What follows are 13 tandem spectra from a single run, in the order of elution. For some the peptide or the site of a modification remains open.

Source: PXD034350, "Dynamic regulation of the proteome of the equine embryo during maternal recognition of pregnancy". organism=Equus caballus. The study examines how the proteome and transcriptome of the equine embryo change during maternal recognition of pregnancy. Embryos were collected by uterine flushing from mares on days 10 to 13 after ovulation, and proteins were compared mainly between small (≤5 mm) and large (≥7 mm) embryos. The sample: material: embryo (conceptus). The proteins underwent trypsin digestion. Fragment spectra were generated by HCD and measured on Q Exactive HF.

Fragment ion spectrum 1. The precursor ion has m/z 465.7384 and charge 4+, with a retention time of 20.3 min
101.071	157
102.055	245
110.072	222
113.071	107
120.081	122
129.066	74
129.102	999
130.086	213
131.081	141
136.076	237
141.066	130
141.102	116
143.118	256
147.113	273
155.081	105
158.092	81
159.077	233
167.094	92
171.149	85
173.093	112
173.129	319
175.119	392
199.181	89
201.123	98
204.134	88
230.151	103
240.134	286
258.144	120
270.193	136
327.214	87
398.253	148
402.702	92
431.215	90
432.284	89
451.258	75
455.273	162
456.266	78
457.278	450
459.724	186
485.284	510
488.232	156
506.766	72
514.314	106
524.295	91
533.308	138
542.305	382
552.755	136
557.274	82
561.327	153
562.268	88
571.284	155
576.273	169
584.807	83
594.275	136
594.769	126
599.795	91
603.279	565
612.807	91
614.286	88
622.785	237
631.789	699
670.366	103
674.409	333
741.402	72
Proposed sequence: RLQSIGTE(+57.02)NTEENRR, 35%; else RLQSIGTENTE(+57.02)ENRR, 15%; else (+57.02)-RLQSIGTENTEENRR, 15%; else RLQSIGTENTEE(+57.02)NRR, 5%; else anything else, 30%
Annotation, assuming the first:
101.071	157	imm(Q)
102.055	245	imm(E)
110.072	222	?
113.071	107	?
120.081	122	?
129.066	74	?
129.102	999	?
130.086	213	?
131.081	141	?
136.076	237	?
141.066	130	?
141.102	116	?
143.118	256	?
147.113	273	?
155.081	105	?
158.092	81	y1-17
159.077	233	?
167.094	92	?
171.149	85	?
173.093	112	?
173.129	319	?
175.119	392	y1
199.181	89	?
201.123	98	?
204.134	88	?
230.151	103	?
240.134	286	internal-SIG-18
258.144	120	internal-SIG
270.193	136	b2
327.214	87	?
398.253	148	b3
402.702	92	y6^2
431.215	90	?
432.284	89	?
451.258	75	?
455.273	162	?
456.266	78	?
457.278	450	?
459.724	186	y7^2
485.284	510	b4
488.232	156	y12^3
506.766	72	?
514.314	106	?
524.295	91	?
533.308	138	?
542.305	382	?
552.755	136	y8^2
557.274	82	y4-17
561.327	153	?
562.268	88	?
571.284	155	?
576.273	169	?
584.807	83	?
594.275	136	y9-18^2
594.769	126	y9-17^2
599.795	91	?
603.279	565	y9^2
612.807	91	?
614.286	88	?
622.785	237	y10-18^2
631.789	699	y10^2
670.366	103	?
674.409	333	?
741.402	72	?

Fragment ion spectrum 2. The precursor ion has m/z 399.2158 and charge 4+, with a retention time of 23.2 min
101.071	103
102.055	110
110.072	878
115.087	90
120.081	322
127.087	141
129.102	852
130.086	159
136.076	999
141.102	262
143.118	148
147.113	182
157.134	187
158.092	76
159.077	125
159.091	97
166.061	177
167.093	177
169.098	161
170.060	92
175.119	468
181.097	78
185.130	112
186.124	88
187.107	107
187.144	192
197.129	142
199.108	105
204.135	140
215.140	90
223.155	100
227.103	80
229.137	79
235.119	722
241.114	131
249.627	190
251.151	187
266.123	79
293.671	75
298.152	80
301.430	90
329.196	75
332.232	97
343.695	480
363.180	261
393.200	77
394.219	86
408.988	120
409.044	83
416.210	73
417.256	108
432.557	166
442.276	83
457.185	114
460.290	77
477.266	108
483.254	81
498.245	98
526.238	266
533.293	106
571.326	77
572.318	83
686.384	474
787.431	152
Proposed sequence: PHQYPALTPEQK(+57.02)K, 85%; else anything else, 15%
Annotation:
101.071	103	imm(Q)
102.055	110	imm(E)
110.072	878	imm(H)
115.087	90	?
120.081	322	?
127.087	141	?
129.102	852	y1-18
130.086	159	y1-17
136.076	999	imm(Y)
141.102	262	internal-PA-28
143.118	148	?
147.113	182	y1
157.134	187	internal-AL-28
158.092	76	?
159.077	125	?
159.091	97	?
166.061	177	?
167.093	177	?
169.098	161	internal-PA
170.060	92	?
175.119	468	?
181.097	78	internal-TP-18
185.130	112	internal-AL
186.124	88	?
187.107	107	?
187.144	192	internal-LT-28
197.129	142	internal-LT-18
199.108	105	internal-TP
204.135	140	?
215.140	90	internal-LT
223.155	100	?
227.103	80	internal-PE
229.137	79	?
235.119	722	b2
241.114	131	?
249.627	190	?
251.151	187	?
266.123	79	internal-HQ
293.671	75	?
298.152	80	?
301.430	90	?
329.196	75	?
332.232	97	y2
343.695	480	y5^2
363.180	261	b3
393.200	77	?
394.219	86	y6^2
408.988	120	?
409.044	83	?
416.210	73	?
417.256	108	?
432.557	166	?
442.276	83	y3-18
457.185	114	?
460.290	77	y3
477.266	108	?
483.254	81	b12^3
498.245	98	a4
526.238	266	b4
533.293	106	?
571.326	77	y4-18
572.318	83	?
686.384	474	y5
787.431	152	y6

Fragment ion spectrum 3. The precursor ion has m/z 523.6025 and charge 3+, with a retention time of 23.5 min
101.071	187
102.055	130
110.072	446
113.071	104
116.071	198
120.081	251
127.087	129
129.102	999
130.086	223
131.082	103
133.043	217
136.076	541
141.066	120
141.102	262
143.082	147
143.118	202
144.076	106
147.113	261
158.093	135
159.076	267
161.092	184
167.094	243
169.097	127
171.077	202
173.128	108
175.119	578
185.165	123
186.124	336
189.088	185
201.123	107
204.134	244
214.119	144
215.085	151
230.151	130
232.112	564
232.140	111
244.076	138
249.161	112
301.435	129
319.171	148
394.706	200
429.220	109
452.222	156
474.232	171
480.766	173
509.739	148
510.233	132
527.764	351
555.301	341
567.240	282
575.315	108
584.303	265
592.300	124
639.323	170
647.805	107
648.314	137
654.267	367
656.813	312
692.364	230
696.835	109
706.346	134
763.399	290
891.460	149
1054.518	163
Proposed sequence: STNVIYQAHH(+57.02)VSR, 60%; else anything else, 40%
Annotation:
101.071	187	imm(Q)
102.055	130	?
110.072	446	imm(H)
113.071	104	?
116.071	198	?
120.081	251	?
127.087	129	?
129.102	999	?
130.086	223	?
131.082	103	?
133.043	217	?
136.076	541	imm(Y)
141.066	120	?
141.102	262	?
143.082	147	?
143.118	202	?
144.076	106	?
147.113	261	?
158.093	135	y1-17
159.076	267	?
161.092	184	a2
167.094	243	?
169.097	127	?
171.077	202	b2-18
173.128	108	?
175.119	578	y1
185.165	123	?
186.124	336	?
189.088	185	b2
201.123	107	?
204.134	244	?
214.119	144	?
215.085	151	?
230.151	130	?
232.112	564	?
232.140	111	?
244.076	138	?
249.161	112	?
301.435	129	?
319.171	148	?
394.706	200	?
429.220	109	?
452.222	156	?
474.232	171	?
480.766	173	?
509.739	148	?
510.233	132	?
527.764	351	y8^2
555.301	341	y4
567.240	282	?
575.315	108	?
584.303	265	y9^2
592.300	124	?
639.323	170	?
647.805	107	?
648.314	137	?
654.267	367	?
656.813	312	?
692.364	230	y5
696.835	109	?
706.346	134	?
763.399	290	y6
891.460	149	y7
1054.518	163	y8

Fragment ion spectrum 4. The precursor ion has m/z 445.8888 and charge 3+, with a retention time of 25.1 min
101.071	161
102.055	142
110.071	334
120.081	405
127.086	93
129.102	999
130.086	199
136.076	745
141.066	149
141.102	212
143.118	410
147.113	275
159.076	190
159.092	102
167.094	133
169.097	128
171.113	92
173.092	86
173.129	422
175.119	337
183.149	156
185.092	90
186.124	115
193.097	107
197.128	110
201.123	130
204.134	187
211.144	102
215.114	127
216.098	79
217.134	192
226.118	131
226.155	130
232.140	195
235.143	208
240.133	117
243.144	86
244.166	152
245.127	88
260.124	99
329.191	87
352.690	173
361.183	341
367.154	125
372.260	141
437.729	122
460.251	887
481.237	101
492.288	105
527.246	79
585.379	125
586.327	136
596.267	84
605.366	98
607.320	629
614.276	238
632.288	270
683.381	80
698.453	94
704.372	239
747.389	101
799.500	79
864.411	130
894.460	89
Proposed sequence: KEAESSPFVE(+57.02)R, 60%; else anything else, 40%
Annotation:
101.071	161	?
102.055	142	imm(E)
110.071	334	?
120.081	405	imm(F)
127.086	93	?
129.102	999	?
130.086	199	?
136.076	745	?
141.066	149	?
141.102	212	?
143.118	410	?
147.113	275	?
159.076	190	?
159.092	102	?
167.094	133	?
169.097	128	?
171.113	92	?
173.092	86	?
173.129	422	?
175.119	337	y1
183.149	156	?
185.092	90	?
186.124	115	?
193.097	107	?
197.128	110	?
201.123	130	?
204.134	187	?
211.144	102	?
215.114	127	?
216.098	79	?
217.134	192	?
226.118	131	?
226.155	130	?
232.140	195	?
235.143	208	?
240.133	117	b2-18
243.144	86	?
244.166	152	?
245.127	88	?
260.124	99	?
329.191	87	?
352.690	173	y5^2
361.183	341	y2
367.154	125	?
372.260	141	?
437.729	122	?
460.251	887	y3
481.237	101	?
492.288	105	?
527.246	79	b5-18
585.379	125	?
586.327	136	?
596.267	84	?
605.366	98	?
607.320	629	y4
614.276	238	b6-18
632.288	270	b6
683.381	80	?
698.453	94	?
704.372	239	y5
747.389	101	?
799.500	79	?
864.411	130	?
894.460	89	?

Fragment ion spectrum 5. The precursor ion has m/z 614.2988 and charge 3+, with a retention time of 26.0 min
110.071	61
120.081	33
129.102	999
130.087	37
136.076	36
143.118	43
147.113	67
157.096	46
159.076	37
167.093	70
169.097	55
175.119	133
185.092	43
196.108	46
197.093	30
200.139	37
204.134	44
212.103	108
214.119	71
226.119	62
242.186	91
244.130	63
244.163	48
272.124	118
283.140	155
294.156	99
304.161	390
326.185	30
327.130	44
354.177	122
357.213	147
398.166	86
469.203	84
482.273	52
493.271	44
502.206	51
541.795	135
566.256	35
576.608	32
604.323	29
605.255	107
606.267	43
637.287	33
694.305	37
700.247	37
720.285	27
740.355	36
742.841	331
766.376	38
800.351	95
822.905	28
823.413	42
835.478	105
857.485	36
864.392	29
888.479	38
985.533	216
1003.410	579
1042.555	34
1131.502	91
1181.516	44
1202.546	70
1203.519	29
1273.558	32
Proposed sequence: IKDPNAAKPE(+57.02)DWDER, 60%; else IKDPNAAKPED(+57.02)WDER, 10%; else anything else, 30%
Annotation, assuming the first:
110.071	61	?
120.081	33	?
129.102	999	?
130.087	37	?
136.076	36	?
143.118	43	?
147.113	67	?
157.096	46	?
159.076	37	?
167.093	70	?
169.097	55	?
175.119	133	y1
185.092	43	?
196.108	46	?
197.093	30	?
200.139	37	?
204.134	44	?
212.103	108	?
214.119	71	?
226.119	62	?
242.186	91	b2
244.130	63	?
244.163	48	?
272.124	118	?
283.140	155	internal-PNA
294.156	99	?
304.161	390	y2
326.185	30	?
327.130	44	internal-DPN
354.177	122	internal-PNAA
357.213	147	b3
398.166	86	internal-DPNA
469.203	84	?
482.273	52	internal-PNAAK
493.271	44	?
502.206	51	y7^2
541.795	135	?
566.256	35	y8^2
576.608	32	?
604.323	29	?
605.255	107	?
606.267	43	?
637.287	33	y10^2
694.305	37	y11^2
700.247	37	?
720.285	27	y5
740.355	36	?
742.841	331	y12^2
766.376	38	?
800.351	95	y13^2
822.905	28	?
823.413	42	?
835.478	105	?
857.485	36	?
864.392	29	y14^2
888.479	38	?
985.533	216	?
1003.410	579	y7
1042.555	34	?
1131.502	91	y8
1181.516	44	?
1202.546	70	y9
1203.519	29	?
1273.558	32	y10

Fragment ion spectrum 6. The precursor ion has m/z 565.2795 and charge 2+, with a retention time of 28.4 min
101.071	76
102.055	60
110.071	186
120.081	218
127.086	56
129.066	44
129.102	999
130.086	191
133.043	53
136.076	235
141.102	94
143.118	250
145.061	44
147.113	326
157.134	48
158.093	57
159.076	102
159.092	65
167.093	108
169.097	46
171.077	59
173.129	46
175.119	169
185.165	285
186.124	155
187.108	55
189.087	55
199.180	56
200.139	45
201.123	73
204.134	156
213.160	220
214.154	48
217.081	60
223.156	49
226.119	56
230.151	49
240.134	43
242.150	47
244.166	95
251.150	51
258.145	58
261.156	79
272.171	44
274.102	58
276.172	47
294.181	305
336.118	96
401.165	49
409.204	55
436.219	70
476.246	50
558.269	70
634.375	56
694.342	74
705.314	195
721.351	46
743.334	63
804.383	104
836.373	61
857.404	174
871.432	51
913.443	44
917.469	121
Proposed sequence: SGKYD(+57.02)LDFK, 70%; else anything else, 30%
Annotation:
101.071	76	?
102.055	60	?
110.071	186	?
120.081	218	imm(F)
127.086	56	?
129.066	44	?
129.102	999	y1-18
130.086	191	y1-17
133.043	53	?
136.076	235	imm(Y)
141.102	94	?
143.118	250	?
145.061	44	b2
147.113	326	y1
157.134	48	?
158.093	57	?
159.076	102	?
159.092	65	?
167.093	108	?
169.097	46	?
171.077	59	?
173.129	46	?
175.119	169	?
185.165	285	?
186.124	155	?
187.108	55	?
189.087	55	?
199.180	56	?
200.139	45	?
201.123	73	?
204.134	156	?
213.160	220	?
214.154	48	?
217.081	60	?
223.156	49	?
226.119	56	?
230.151	49	?
240.134	43	?
242.150	47	?
244.166	95	?
251.150	51	?
258.145	58	?
261.156	79	?
272.171	44	?
274.102	58	?
276.172	47	y2-18
294.181	305	y2
336.118	96	?
401.165	49	internal-D(+57.02)LD
409.204	55	y3
436.219	70	b4
476.246	50	?
558.269	70	?
634.375	56	?
694.342	74	y5
705.314	195	?
721.351	46	b6
743.334	63	?
804.383	104	?
836.373	61	b7
857.404	174	y6
871.432	51	?
913.443	44	?
917.469	121	?

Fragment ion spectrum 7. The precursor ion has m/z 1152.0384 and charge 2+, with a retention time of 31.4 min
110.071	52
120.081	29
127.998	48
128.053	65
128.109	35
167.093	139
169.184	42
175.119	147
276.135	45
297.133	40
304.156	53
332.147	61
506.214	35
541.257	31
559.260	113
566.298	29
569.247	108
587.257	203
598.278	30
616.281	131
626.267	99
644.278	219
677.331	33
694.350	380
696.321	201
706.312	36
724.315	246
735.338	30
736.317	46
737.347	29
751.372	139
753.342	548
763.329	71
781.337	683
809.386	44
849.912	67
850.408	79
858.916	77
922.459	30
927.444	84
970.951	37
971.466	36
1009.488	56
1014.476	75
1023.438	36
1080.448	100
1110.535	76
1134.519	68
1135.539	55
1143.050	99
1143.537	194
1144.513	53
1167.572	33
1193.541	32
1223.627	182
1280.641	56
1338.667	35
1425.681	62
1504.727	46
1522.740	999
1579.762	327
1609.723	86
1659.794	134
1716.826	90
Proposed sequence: FQSSHH(+57.02)PSDITSLDQYVER, 60%; else FQSSH(+57.02)HPSDITSLDQYVER, 15%; else anything else, 25%
Annotation, assuming the first:
110.071	52	imm(H)
120.081	29	imm(F)
127.998	48	?
128.053	65	?
128.109	35	?
167.093	139	?
169.184	42	?
175.119	147	y1
276.135	45	b2
297.133	40	?
304.156	53	y2
332.147	61	internal-HH(+57.02)
506.214	35	internal-SSHH(+57.02)
541.257	31	?
559.260	113	a5
566.298	29	y4
569.247	108	b5-18
587.257	203	b5
598.278	30	?
616.281	131	?
626.267	99	?
644.278	219	?
677.331	33	y5-17
694.350	380	y5
696.321	201	?
706.312	36	?
724.315	246	?
735.338	30	?
736.317	46	?
737.347	29	?
751.372	139	?
753.342	548	a6
763.329	71	b6-18
781.337	683	b6
809.386	44	y6
849.912	67	y14-18^2
850.408	79	y14-17^2
858.916	77	y14^2
922.459	30	y7
927.444	84	y15^2
970.951	37	y16^2
971.466	36	?
1009.488	56	y8
1014.476	75	y17^2
1023.438	36	?
1080.448	100	b9
1110.535	76	y9
1134.519	68	?
1135.539	55	?
1143.050	99	parent-18^2
1143.537	194	parent-17^2
1144.513	53	?
1167.572	33	?
1193.541	32	b10
1223.627	182	y10
1280.641	56	?
1338.667	35	y11
1425.681	62	y12
1504.727	46	y13-18
1522.740	999	y13
1579.762	327	?
1609.723	86	b14
1659.794	134	?
1716.826	90	y14

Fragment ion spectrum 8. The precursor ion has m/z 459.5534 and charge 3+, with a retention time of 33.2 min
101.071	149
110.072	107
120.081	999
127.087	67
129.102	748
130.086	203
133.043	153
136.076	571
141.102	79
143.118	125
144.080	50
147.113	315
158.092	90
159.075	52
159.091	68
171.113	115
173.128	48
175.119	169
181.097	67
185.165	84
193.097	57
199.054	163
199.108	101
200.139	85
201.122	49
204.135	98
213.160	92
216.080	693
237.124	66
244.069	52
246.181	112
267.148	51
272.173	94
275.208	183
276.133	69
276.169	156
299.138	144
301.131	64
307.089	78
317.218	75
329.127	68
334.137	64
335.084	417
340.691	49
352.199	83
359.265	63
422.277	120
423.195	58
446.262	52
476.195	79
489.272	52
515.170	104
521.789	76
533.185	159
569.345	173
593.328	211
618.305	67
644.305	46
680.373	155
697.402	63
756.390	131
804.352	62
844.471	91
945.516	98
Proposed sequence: (+43.01)-C(+57.02)MPTFQFFKK, 90%
Annotation:
101.071	149	imm(Q)
110.072	107	?
120.081	999	imm(F)
127.087	67	?
129.102	748	y1-18
130.086	203	y1-17
133.043	153	imm(C(cam))
136.076	571	?
141.102	79	?
143.118	125	?
144.080	50	?
147.113	315	y1
158.092	90	?
159.075	52	?
159.091	68	?
171.113	115	?
173.128	48	?
175.119	169	?
181.097	67	?
185.165	84	?
193.097	57	?
199.054	163	?
199.108	101	?
200.139	85	?
201.122	49	?
204.135	98	?
213.160	92	?
216.080	693	?
237.124	66	?
244.069	52	?
246.181	112	?
267.148	51	?
272.173	94	?
275.208	183	y2
276.133	69	?
276.169	156	?
299.138	144	?
301.131	64	?
307.089	78	a2
317.218	75	?
329.127	68	?
334.137	64	?
335.084	417	b2
340.691	49	y5-17^2
352.199	83	?
359.265	63	?
422.277	120	y3
423.195	58	?
446.262	52	?
476.195	79	?
489.272	52	?
515.170	104	b4-18
521.789	76	y8^2
533.185	159	b4
569.345	173	y4
593.328	211	?
618.305	67	?
644.305	46	?
680.373	155	y5-17
697.402	63	y5
756.390	131	?
804.352	62	?
844.471	91	y6
945.516	98	y7

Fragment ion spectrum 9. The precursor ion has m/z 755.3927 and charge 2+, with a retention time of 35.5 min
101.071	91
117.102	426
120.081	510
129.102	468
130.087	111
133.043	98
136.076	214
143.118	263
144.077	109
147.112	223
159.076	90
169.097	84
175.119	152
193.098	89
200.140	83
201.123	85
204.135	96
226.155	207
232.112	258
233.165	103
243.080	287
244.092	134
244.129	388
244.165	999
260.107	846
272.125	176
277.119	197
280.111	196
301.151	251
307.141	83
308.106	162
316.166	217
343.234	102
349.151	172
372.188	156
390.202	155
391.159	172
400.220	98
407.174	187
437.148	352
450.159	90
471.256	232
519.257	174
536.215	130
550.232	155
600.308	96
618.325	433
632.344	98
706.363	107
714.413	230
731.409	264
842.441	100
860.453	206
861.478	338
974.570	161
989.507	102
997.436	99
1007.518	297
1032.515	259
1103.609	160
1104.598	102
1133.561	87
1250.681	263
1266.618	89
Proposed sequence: VC(+57.02)FELFAD(+57.02)KVPK, 55%; else VC(+57.02)FELFADK(+57.02)VPK, 20%; else anything else, 25%
Annotation, assuming the first:
101.071	91	?
117.102	426	?
120.081	510	imm(F)
129.102	468	y1-18
130.087	111	y1-17
133.043	98	imm(C(cam))
136.076	214	?
143.118	263	?
144.077	109	?
147.112	223	y1
159.076	90	?
169.097	84	?
175.119	152	?
193.098	89	?
200.140	83	?
201.123	85	?
204.135	96	?
226.155	207	y2-18
232.112	258	a2
233.165	103	?
243.080	287	?
244.092	134	?
244.129	388	?
244.165	999	y2
260.107	846	b2
272.125	176	?
277.119	197	?
280.111	196	?
301.151	251	?
307.141	83	?
308.106	162	?
316.166	217	?
343.234	102	y3
349.151	172	?
372.188	156	internal-AD(+57.02)K
390.202	155	internal-FEL
391.159	172	internal-FAD(+57.02)
400.220	98	internal-D(+57.02)KV
407.174	187	b3
437.148	352	internal-C(+57.02)FE
450.159	90	?
471.256	232	internal-AD(+57.02)KV
519.257	174	internal-FAD(+57.02)K
536.215	130	b4
550.232	155	internal-C(+57.02)FEL
600.308	96	?
618.325	433	?
632.344	98	?
706.363	107	?
714.413	230	y6
731.409	264	?
842.441	100	?
860.453	206	?
861.478	338	y7
974.570	161	y8
989.507	102	?
997.436	99	?
1007.518	297	?
1032.515	259	?
1103.609	160	y9
1104.598	102	?
1133.561	87	?
1250.681	263	y10
1266.618	89	b10

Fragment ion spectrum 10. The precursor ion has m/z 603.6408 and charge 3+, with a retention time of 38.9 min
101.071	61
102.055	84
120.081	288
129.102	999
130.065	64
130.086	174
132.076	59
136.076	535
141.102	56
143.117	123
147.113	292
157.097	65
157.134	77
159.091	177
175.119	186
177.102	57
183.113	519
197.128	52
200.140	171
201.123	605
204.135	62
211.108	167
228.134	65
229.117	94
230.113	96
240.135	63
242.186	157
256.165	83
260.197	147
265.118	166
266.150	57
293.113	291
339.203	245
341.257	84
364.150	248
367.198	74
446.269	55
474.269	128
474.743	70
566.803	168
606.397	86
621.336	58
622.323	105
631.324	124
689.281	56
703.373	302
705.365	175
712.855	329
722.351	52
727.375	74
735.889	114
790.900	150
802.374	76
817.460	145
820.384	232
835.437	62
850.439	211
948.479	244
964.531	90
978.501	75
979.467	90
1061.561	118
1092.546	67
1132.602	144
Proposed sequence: EVGVYEALKDD(+57.02)SWLK, 65%; else EVGVYEALKD(+57.02)DSWLK, 10%; else anything else, 25%
Annotation, assuming the first:
101.071	61	?
102.055	84	a1
120.081	288	?
129.102	999	y1-18
130.065	64	?
130.086	174	y1-17
132.076	59	?
136.076	535	imm(Y)
141.102	56	?
143.117	123	?
147.113	292	y1
157.097	65	internal-VG
157.134	77	?
159.091	177	imm(W)
175.119	186	?
177.102	57	?
183.113	519	?
197.128	52	?
200.140	171	?
201.123	605	a2
204.135	62	?
211.108	167	b2-18
228.134	65	?
229.117	94	b2
230.113	96	?
240.135	63	?
242.186	157	y2-18
256.165	83	internal-VGV
260.197	147	y2
265.118	166	internal-YE-28
266.150	57	?
293.113	291	internal-YE
339.203	245	?
341.257	84	?
364.150	248	internal-YEA
367.198	74	b4-18
446.269	55	?
474.269	128	?
474.743	70	y7^2
566.803	168	y9^2
606.397	86	?
621.336	58	?
622.323	105	y10-18^2
631.324	124	y10^2
689.281	56	?
703.373	302	?
705.365	175	?
712.855	329	y11^2
722.351	52	?
727.375	74	?
735.889	114	?
790.900	150	y13^2
802.374	76	y6-18
817.460	145	?
820.384	232	y6
835.437	62	?
850.439	211	?
948.479	244	y7
964.531	90	?
978.501	75	?
979.467	90	?
1061.561	118	y8
1092.546	67	?
1132.602	144	y9

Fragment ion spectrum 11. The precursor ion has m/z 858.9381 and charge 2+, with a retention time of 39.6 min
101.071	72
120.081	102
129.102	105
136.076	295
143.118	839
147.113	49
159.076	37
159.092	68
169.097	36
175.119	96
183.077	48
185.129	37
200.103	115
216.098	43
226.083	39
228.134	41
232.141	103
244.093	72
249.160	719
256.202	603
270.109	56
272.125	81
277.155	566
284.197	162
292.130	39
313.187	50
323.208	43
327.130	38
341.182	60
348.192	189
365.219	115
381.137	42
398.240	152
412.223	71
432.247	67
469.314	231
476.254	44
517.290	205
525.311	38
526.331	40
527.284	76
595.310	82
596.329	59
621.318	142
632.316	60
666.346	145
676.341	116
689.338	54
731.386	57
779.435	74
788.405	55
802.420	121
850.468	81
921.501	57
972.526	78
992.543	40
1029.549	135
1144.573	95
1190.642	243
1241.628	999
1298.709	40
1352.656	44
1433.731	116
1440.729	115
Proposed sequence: YIAQPD(+57.02)GLAVDWVGR, 20%; else YIAQPDGLAVD(+57.02)WVGR, 10%; else anything else, 70%
Annotation, assuming the first:
101.071	72	imm(Q)
120.081	102	?
129.102	105	?
136.076	295	imm(Y)
143.118	839	?
147.113	49	?
159.076	37	?
159.092	68	imm(W)
169.097	36	?
175.119	96	y1
183.077	48	?
185.129	37	internal-IA
200.103	115	internal-AQ
216.098	43	?
226.083	39	?
228.134	41	?
232.141	103	y2
244.093	72	?
249.160	719	a2
256.202	603	?
270.109	56	internal-PD(+57.02)
272.125	81	?
277.155	566	b2
284.197	162	internal-LAV
292.130	39	?
313.187	50	internal-IAQ
323.208	43	?
327.130	38	internal-PD(+57.02)G
341.182	60	?
348.192	189	b3
365.219	115	?
381.137	42	?
398.240	152	?
412.223	71	?
432.247	67	?
469.314	231	?
476.254	44	b4
517.290	205	y4
525.311	38	?
526.331	40	?
527.284	76	?
595.310	82	?
596.329	59	?
621.318	142	y11^2
632.316	60	y5
666.346	145	?
676.341	116	y12-18^2
689.338	54	?
731.386	57	y6
779.435	74	?
788.405	55	?
802.420	121	y7
850.468	81	?
921.501	57	?
972.526	78	y9
992.543	40	?
1029.549	135	?
1144.573	95	y10
1190.642	243	?
1241.628	999	y11
1298.709	40	?
1352.656	44	y12-17
1433.731	116	?
1440.729	115	y13

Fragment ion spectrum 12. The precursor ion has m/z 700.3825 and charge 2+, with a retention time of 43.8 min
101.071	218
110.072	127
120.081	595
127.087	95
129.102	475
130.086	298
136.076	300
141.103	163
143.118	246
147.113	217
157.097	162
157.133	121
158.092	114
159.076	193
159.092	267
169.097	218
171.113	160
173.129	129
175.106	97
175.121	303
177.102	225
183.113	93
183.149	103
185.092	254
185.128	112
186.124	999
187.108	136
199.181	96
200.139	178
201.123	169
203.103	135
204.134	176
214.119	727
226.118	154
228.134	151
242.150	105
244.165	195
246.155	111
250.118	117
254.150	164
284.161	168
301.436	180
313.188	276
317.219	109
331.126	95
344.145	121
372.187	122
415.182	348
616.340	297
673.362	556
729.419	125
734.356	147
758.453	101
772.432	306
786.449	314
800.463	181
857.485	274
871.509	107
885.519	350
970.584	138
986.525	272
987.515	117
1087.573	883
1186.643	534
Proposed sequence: NVVTEALGALE(+57.02)AR, 70%; else anything else, 30%
Annotation:
101.071	218	?
110.072	127	?
120.081	595	?
127.087	95	?
129.102	475	?
130.086	298	?
136.076	300	?
141.103	163	?
143.118	246	?
147.113	217	?
157.097	162	?
157.133	121	?
158.092	114	y1-17
159.076	193	?
159.092	267	?
169.097	218	?
171.113	160	?
173.129	129	?
175.106	97	?
175.121	303	y1
177.102	225	?
183.113	93	?
183.149	103	?
185.092	254	?
185.128	112	?
186.124	999	a2
187.108	136	?
199.181	96	?
200.139	178	?
201.123	169	?
203.103	135	?
204.134	176	?
214.119	727	b2
226.118	154	?
228.134	151	?
242.150	105	internal-ALG
244.165	195	?
246.155	111	y2
250.118	117	?
254.150	164	?
284.161	168	?
301.436	180	?
313.188	276	b3
317.219	109	?
331.126	95	?
344.145	121	?
372.187	122	?
415.182	348	?
616.340	297	y5
673.362	556	y6
729.419	125	?
734.356	147	?
758.453	101	?
772.432	306	?
786.449	314	y7
800.463	181	?
857.485	274	y8
871.509	107	?
885.519	350	?
970.584	138	?
986.525	272	y9
987.515	117	?
1087.573	883	y10
1186.643	534	y11

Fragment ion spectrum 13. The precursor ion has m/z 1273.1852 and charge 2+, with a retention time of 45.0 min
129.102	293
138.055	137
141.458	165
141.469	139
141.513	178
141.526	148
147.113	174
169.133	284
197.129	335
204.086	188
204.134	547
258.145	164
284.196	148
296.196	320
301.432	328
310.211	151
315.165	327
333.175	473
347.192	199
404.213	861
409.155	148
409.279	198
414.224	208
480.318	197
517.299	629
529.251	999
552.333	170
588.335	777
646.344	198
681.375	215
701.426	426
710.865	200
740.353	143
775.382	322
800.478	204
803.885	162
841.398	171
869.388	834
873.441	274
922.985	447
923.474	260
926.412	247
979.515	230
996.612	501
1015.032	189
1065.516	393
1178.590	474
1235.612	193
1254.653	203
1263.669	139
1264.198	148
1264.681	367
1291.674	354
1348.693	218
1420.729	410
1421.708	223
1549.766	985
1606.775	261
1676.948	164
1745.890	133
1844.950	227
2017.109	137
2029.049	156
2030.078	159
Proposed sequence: AWRDPNEPVLLEEPVVLALAE(+57.02)K, 75%; else anything else, 25%
Annotation:
129.102	293	y1-18
138.055	137	?
141.458	165	?
141.469	139	?
141.513	178	?
141.526	148	?
147.113	174	y1
169.133	284	internal-PV-28
197.129	335	internal-PV
204.086	188	?
204.134	547	?
258.145	164	?
284.196	148	internal-VLA
296.196	320	internal-PVV
301.432	328	?
310.211	151	internal-PVL
315.165	327	y2-18
333.175	473	y2
347.192	199	?
404.213	861	y3
409.155	148	?
409.279	198	internal-PVVL
414.224	208	b3
480.318	197	internal-PVVLA
517.299	629	y4
529.251	999	b4
552.333	170	?
588.335	777	y5
646.344	198	b11^2
681.375	215	?
701.426	426	y6
710.865	200	b12^2
740.353	143	b6
775.382	322	b13^2
800.478	204	y7
803.885	162	?
841.398	171	a7
869.388	834	b7
873.441	274	b15^2
922.985	447	b16^2
923.474	260	?
926.412	247	?
979.515	230	b17^2
996.612	501	y9
1015.032	189	b18^2
1065.516	393	b9
1178.590	474	b10
1235.612	193	?
1254.653	203	?
1263.669	139	?
1264.198	148	parent-18^2
1264.681	367	parent-17^2
1291.674	354	b11
1348.693	218	?
1420.729	410	b12
1421.708	223	?
1549.766	985	b13
1606.775	261	?
1676.948	164	?
1745.890	133	b15
1844.950	227	b16
2017.109	137	y18
2029.049	156	b18
2030.078	159	?